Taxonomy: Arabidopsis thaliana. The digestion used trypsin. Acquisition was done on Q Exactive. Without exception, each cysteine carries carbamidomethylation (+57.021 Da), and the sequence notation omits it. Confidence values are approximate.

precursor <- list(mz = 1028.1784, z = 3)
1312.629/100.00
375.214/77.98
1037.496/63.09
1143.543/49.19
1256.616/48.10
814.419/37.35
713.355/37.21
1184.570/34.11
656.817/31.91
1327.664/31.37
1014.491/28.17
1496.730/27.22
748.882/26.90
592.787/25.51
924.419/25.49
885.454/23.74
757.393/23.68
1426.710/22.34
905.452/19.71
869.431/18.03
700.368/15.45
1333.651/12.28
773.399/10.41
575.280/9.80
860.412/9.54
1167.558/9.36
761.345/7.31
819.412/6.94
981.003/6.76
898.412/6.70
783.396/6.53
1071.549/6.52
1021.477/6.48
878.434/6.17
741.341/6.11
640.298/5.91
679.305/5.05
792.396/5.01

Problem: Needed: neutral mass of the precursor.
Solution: (m/z − 1.00728) × 3 = 3081.513 Da.

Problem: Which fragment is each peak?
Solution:
* 575.280 = b5
* 700.368 = y6
* 757.393 = y7
* 814.419 = y8
* 885.454 = y9
* 924.419 = b8
* 1014.491 = y10
* 1037.496 = b9
* 1071.549 = y21-NH3 2+
* 1143.543 = y11
* 1167.558 = b10-NH3
* 1184.570 = b10
* 1256.616 = y12
* 1312.629 = b11
* 1327.664 = y13
* 1496.730 = b13

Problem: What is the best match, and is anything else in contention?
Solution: YPNISYADLFQLASATAIEEAGGPDIPMK
Confidence in the match: secure, 98%

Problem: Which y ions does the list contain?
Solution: y6, y7, y8, y9, y10, y11, y12 and y13.

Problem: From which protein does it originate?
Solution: L-ascorbate peroxidase T, chloroplastic (APXT, Q42593), residues 162 to 190 (not unique: other genes encoding it, 4).